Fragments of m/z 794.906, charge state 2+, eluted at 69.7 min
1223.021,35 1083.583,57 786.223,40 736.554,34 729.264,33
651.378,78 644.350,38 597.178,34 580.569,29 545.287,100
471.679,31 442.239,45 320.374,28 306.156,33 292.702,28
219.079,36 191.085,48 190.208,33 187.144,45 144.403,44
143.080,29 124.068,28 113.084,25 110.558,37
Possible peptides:
* SMSLSPTYAPPPVNK (confidence 60%)
* anything else (confidence 40%)
Ion assignments:
1223.021,35[none] 1083.583,57[y10] 786.223,40[none] 736.554,34[none] 729.264,33[none]
651.378,78[y6] 644.350,38[none] 597.178,34[none] 580.569,29[none] 545.287,100[none]
471.679,31[none] 442.239,45[none] 320.374,28[none] 306.156,33[none] 292.702,28[none]
219.079,36[b2] 191.085,48[a2] 190.208,33[none] 187.144,45[none] 144.403,44[none]
143.080,29[none] 124.068,28[none] 113.084,25[none] 110.558,37[none]

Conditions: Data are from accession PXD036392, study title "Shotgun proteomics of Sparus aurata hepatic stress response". Species sampled: Sparus aurata. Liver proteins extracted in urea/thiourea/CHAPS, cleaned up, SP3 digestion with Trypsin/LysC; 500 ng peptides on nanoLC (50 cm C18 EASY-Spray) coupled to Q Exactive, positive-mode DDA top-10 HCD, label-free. The proteins underwent trypsin digestion. Mass spectrometer: Q Exactive.